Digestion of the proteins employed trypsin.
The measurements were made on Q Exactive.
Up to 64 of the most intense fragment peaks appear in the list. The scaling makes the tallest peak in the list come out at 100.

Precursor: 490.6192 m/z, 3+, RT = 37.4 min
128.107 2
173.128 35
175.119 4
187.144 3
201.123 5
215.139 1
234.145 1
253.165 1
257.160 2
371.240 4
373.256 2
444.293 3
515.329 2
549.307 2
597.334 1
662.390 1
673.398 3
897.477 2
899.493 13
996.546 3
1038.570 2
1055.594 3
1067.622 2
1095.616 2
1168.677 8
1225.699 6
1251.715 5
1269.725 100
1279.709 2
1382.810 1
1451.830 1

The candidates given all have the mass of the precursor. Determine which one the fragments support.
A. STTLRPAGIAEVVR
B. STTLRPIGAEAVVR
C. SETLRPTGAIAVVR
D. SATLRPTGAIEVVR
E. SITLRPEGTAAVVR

Candidate E: SITLRPEGTAAVVR. A count of matched b and y ions gives 5 for A, 6 for B, 5 for C, 4 for D and 11 for E.

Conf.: high, 99%
Matched peaks:
- 173.128: a2
- 175.119: y1
- 187.144: int IT-CO
- 201.123: b2
- 215.139: int IT
- 257.160: y2-NH3
- 371.240: int TLR
- 373.256: y3
- 444.293: y4
- 515.329: y5
- 673.398: y7
- 899.493: y9
- 1038.570: y10-NH3
- 1055.594: y10
- 1168.677: y11
- 1251.715: y12-H2O
- 1269.725: y12
- 1382.810: y13